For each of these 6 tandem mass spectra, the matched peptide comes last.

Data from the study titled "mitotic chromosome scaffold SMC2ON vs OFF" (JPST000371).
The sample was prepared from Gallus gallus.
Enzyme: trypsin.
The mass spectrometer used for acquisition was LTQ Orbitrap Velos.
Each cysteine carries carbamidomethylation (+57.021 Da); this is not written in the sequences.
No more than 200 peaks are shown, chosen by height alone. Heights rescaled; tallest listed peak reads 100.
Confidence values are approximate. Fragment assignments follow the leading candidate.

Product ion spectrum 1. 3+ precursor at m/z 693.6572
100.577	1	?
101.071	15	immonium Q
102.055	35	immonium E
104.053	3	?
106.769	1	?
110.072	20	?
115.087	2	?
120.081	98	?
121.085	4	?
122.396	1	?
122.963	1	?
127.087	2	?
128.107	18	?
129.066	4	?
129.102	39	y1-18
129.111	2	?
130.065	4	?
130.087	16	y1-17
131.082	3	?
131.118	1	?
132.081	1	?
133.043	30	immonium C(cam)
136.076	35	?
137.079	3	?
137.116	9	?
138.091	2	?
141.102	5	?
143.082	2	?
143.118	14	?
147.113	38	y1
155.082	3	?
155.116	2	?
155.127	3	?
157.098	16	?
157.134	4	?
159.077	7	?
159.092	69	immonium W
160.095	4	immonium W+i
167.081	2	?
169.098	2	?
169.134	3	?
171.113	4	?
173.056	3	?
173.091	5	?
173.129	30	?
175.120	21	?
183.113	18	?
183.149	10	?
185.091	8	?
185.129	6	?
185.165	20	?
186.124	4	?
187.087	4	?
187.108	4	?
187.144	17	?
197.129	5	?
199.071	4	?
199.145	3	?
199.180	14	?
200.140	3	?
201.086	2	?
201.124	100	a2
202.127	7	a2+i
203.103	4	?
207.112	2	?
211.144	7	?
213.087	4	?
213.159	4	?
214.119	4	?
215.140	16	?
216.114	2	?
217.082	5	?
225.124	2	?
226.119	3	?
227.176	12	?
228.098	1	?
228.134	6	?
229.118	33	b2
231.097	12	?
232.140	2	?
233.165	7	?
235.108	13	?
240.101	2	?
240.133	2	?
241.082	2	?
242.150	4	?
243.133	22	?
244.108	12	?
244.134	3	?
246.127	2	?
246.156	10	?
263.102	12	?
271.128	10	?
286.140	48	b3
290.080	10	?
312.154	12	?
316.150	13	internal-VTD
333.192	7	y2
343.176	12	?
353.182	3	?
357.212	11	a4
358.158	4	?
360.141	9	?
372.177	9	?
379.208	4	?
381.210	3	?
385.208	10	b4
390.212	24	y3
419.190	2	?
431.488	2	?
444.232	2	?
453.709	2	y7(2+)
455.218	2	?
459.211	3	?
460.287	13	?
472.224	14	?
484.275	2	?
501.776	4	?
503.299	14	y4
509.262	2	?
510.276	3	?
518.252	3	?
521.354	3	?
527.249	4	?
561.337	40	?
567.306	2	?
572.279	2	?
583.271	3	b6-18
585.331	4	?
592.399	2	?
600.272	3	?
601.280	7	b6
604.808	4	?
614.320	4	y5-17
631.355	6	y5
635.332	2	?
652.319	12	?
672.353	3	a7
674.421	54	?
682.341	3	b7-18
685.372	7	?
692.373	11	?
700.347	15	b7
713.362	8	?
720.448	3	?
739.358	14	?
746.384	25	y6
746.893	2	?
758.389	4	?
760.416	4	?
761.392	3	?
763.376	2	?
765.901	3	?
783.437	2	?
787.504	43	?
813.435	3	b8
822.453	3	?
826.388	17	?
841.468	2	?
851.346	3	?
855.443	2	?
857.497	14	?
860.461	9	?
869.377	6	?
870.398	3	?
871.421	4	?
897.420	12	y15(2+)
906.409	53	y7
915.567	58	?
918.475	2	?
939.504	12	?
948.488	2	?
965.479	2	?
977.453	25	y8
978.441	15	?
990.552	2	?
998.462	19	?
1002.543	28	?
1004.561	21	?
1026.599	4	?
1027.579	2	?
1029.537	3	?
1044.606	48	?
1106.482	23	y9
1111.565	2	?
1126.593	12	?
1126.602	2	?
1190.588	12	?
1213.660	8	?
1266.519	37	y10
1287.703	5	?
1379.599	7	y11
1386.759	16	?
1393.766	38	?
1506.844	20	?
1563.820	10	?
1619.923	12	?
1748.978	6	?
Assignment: DLGVTDVLCEACDQLGWK (confidence 99%)
Error: +2.4 ppm; Backbone bonds with an ion: 15 of 17

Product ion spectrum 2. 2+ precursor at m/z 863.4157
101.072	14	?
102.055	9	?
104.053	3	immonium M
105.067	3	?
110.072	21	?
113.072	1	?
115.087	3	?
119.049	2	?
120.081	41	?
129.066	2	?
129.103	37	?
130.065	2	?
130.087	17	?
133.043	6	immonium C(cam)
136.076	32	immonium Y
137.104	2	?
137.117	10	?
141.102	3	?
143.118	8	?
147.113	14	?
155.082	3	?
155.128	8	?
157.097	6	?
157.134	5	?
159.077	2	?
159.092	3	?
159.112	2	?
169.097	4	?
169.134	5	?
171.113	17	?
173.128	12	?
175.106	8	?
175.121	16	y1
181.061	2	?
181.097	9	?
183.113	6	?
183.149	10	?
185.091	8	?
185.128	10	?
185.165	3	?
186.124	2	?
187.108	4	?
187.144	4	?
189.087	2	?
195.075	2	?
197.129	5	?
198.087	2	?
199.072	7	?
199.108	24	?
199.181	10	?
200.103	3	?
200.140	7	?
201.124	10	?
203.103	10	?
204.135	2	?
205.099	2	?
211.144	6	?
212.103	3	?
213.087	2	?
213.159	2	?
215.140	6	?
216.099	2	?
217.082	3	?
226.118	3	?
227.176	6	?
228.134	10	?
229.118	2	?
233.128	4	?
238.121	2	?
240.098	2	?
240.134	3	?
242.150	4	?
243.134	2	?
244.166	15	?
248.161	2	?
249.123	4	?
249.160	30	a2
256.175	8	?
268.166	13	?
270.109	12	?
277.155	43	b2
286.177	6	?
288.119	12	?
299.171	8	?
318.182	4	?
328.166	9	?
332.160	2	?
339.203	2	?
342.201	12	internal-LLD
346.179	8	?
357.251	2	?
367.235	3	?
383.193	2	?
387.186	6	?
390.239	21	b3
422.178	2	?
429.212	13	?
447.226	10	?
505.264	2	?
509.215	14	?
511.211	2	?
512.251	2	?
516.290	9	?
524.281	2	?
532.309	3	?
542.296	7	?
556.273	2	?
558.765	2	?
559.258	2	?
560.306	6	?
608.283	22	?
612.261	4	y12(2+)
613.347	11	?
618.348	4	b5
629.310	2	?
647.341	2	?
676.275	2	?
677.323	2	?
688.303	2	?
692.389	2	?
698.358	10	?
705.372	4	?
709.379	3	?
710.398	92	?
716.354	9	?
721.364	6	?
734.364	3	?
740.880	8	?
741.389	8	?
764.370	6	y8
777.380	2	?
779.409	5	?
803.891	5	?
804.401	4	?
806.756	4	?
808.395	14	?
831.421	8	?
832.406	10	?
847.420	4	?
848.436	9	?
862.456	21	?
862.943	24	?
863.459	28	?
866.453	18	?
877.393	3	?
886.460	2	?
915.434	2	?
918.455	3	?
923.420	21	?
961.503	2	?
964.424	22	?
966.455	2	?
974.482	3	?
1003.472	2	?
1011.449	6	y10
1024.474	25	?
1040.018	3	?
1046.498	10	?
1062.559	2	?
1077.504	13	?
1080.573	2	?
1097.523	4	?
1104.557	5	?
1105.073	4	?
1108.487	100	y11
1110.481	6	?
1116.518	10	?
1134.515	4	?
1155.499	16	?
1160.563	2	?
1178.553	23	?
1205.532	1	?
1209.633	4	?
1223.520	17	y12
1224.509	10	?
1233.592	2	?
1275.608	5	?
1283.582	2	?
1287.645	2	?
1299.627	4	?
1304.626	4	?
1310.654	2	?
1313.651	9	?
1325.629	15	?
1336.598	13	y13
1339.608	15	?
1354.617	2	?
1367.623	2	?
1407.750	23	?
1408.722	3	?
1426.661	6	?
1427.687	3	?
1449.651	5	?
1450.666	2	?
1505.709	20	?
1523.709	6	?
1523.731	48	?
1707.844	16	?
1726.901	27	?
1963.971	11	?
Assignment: YILLDPSCSGSGMVAR (confidence 90%)
Error: -3.3 ppm; Backbone bonds with an ion: 7 of 15

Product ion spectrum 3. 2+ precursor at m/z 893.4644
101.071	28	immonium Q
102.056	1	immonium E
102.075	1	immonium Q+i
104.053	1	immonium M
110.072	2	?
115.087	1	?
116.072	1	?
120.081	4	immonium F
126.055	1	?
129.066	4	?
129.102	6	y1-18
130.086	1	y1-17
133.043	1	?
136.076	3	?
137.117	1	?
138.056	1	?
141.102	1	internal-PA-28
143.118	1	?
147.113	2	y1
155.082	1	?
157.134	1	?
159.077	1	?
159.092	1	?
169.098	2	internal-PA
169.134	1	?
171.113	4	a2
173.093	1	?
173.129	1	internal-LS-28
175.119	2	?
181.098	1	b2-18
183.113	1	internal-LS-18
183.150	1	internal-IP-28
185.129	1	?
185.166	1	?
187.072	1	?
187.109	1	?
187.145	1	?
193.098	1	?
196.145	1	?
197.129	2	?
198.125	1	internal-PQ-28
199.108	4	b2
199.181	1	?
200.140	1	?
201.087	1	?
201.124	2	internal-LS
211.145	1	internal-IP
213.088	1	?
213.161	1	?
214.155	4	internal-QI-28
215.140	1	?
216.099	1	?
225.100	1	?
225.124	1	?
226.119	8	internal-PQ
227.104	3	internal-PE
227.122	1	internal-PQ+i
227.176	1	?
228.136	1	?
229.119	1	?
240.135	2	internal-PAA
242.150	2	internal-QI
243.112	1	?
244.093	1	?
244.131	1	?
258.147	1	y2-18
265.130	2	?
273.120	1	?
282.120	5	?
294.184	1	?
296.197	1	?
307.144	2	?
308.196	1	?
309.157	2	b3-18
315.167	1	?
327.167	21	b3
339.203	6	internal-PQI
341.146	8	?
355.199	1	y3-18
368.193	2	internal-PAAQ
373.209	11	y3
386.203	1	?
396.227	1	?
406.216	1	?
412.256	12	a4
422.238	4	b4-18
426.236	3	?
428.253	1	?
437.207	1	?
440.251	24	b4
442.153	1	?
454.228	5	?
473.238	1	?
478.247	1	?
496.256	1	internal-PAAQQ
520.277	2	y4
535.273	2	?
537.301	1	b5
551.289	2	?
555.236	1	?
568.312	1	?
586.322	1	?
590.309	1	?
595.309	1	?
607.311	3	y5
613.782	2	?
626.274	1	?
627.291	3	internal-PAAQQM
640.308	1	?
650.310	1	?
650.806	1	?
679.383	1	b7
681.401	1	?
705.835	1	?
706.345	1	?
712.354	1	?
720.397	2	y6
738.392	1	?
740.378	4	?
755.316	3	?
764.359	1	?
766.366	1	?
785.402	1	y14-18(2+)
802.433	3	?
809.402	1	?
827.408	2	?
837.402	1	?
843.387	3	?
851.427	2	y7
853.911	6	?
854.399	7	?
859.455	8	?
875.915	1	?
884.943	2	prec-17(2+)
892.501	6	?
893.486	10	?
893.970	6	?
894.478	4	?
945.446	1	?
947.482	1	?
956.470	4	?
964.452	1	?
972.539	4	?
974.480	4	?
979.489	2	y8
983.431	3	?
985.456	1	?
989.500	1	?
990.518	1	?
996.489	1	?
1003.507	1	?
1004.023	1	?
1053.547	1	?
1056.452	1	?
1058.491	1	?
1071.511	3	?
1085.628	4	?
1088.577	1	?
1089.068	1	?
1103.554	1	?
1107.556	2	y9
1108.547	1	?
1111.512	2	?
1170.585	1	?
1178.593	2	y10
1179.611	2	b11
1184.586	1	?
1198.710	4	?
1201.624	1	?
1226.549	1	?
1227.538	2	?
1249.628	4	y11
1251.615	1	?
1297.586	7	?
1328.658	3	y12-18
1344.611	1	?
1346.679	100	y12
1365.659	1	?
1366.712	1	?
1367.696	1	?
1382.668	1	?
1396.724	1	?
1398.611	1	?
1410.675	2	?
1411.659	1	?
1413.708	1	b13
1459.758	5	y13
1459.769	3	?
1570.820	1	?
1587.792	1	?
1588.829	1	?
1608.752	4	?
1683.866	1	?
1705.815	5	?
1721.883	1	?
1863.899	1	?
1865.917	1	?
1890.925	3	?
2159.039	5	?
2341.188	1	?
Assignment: TPQIPAAQQMLSFPEK (confidence 99%)
Error: +0.6 ppm; Backbone bonds with an ion: 13 of 15

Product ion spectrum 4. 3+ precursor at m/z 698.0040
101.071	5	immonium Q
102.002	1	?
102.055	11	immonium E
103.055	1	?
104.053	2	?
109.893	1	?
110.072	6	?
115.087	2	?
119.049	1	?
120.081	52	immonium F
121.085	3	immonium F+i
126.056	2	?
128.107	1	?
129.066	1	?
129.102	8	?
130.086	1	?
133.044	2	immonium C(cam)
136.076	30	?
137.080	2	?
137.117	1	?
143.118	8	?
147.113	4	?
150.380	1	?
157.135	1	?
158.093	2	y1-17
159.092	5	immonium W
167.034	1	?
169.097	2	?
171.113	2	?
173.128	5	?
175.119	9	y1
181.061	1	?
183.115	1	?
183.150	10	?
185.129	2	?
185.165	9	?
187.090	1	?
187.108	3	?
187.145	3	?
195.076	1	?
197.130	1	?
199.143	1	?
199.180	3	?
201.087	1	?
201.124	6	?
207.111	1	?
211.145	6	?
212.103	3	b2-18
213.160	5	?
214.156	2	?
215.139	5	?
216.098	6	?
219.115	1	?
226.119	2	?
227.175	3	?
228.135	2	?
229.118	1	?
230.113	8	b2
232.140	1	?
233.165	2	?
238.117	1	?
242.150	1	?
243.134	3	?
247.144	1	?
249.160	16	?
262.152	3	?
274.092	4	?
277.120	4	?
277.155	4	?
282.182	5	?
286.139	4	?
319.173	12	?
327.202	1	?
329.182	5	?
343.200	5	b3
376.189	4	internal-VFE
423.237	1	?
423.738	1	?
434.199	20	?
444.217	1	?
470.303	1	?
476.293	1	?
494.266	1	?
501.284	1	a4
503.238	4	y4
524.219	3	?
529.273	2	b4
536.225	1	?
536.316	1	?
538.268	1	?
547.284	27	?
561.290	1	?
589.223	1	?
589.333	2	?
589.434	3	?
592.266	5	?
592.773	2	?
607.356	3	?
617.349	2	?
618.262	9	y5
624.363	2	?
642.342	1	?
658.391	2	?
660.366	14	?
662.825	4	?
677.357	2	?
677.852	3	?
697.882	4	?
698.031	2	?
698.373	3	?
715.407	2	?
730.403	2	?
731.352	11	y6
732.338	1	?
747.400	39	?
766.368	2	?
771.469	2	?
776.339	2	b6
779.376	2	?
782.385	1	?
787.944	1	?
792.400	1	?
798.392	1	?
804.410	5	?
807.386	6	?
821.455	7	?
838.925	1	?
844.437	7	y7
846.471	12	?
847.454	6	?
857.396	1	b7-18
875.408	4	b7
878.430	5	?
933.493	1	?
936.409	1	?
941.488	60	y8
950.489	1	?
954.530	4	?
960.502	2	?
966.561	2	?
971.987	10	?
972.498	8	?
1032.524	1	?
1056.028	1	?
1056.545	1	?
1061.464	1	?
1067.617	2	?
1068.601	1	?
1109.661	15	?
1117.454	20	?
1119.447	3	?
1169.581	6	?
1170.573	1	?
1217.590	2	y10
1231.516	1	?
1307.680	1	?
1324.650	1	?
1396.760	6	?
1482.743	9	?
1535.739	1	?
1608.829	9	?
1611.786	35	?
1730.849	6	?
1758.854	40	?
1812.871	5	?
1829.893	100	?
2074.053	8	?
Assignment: TQLWSCVFEPLLDCAPR (confidence 99%)
Error: -0.8 ppm; Backbone bonds with an ion: 11 of 16

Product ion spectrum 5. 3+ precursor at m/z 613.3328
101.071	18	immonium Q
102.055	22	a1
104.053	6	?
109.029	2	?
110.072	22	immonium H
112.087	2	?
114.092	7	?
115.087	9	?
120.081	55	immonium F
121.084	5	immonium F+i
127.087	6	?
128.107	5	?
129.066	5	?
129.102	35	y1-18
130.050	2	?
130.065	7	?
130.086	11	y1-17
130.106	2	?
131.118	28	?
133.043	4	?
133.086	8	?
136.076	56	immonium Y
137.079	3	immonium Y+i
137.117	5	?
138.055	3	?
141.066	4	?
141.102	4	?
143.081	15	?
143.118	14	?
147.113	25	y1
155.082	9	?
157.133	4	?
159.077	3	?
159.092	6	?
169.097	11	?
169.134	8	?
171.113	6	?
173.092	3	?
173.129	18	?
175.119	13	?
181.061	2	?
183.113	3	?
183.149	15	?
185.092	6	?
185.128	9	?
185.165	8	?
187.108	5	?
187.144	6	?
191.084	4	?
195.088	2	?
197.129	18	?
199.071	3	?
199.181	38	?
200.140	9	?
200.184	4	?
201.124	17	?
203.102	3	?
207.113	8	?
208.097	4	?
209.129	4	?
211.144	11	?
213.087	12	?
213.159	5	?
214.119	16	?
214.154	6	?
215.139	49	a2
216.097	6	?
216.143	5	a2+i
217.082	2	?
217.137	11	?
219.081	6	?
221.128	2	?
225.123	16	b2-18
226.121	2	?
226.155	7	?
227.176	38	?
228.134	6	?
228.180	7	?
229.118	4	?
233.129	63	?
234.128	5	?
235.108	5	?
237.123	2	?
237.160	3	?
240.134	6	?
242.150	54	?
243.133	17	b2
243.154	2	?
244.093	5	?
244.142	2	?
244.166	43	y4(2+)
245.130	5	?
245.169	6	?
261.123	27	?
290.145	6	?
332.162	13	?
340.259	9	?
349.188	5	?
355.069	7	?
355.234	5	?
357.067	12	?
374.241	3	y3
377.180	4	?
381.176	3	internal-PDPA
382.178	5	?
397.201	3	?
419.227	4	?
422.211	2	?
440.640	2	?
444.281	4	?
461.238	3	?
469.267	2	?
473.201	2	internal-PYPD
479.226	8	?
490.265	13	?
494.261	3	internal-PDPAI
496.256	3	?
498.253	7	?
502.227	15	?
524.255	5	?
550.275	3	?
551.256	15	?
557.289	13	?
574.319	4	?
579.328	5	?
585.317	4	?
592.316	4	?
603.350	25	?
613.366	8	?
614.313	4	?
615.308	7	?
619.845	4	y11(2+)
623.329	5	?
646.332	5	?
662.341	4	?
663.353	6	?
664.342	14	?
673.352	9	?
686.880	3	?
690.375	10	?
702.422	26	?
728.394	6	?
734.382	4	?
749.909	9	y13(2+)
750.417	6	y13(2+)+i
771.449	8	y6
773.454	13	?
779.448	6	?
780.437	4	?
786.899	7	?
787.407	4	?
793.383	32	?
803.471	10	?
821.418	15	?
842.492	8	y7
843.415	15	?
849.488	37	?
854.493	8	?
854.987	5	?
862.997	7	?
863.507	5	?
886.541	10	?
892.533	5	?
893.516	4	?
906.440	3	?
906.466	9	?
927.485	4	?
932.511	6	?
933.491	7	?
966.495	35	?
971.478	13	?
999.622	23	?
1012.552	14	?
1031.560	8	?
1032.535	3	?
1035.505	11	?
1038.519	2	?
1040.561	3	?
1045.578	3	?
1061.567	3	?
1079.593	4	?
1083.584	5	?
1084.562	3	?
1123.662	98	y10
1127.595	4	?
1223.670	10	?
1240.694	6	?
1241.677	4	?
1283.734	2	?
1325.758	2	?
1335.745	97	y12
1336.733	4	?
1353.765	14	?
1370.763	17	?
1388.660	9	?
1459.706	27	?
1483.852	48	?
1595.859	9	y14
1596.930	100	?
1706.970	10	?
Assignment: ELPYPDPAIAHFLVQK (confidence 99%)
Error: -0.5 ppm; Backbone bonds with an ion: 10 of 15

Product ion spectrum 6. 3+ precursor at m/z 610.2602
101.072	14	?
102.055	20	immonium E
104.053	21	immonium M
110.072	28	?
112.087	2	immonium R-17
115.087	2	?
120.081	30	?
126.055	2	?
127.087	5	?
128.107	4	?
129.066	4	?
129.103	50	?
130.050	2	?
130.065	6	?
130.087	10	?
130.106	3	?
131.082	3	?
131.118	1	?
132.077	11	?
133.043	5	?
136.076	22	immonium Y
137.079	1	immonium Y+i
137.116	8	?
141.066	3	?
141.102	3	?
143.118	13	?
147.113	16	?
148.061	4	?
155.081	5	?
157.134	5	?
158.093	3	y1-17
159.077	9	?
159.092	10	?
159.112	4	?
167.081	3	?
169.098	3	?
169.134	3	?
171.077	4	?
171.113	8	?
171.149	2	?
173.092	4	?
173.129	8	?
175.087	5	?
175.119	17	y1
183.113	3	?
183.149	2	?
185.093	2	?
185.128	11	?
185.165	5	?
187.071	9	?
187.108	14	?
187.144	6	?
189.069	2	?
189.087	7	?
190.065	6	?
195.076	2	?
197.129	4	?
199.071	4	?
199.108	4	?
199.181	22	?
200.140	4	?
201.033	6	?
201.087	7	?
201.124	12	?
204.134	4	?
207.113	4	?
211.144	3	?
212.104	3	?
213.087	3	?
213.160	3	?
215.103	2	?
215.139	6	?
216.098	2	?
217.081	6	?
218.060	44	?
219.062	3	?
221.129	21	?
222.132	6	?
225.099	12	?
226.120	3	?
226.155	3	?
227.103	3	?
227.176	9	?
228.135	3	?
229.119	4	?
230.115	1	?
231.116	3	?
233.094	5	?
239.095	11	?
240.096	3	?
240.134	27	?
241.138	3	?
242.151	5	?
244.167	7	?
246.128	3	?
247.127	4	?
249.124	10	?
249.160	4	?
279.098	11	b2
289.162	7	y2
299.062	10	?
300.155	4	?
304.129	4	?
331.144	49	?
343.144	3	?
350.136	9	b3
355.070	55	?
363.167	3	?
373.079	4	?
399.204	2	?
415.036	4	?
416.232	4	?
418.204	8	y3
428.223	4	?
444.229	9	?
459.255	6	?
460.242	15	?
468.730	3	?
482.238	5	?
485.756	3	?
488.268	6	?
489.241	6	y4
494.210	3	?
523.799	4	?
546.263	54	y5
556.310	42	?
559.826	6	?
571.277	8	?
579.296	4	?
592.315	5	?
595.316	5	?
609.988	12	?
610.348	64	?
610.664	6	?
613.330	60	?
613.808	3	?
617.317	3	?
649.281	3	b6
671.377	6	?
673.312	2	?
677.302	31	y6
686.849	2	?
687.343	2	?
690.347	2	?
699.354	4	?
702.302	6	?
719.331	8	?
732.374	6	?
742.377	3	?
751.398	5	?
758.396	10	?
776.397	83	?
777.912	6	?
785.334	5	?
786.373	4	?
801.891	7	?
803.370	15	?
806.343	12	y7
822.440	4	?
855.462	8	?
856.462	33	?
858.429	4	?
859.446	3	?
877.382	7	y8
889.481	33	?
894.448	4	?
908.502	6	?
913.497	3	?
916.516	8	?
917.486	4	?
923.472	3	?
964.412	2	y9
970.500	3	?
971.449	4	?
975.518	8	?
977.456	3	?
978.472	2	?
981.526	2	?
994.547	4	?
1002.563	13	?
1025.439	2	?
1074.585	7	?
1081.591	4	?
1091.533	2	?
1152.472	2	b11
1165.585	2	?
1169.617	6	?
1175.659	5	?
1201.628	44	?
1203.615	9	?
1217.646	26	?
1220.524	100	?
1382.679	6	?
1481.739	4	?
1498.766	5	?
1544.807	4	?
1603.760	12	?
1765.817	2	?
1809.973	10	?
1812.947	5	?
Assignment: YDALGEDTSAEMGAENR (confidence 90%)
Error: +0.4 ppm; Backbone bonds with an ion: 12 of 16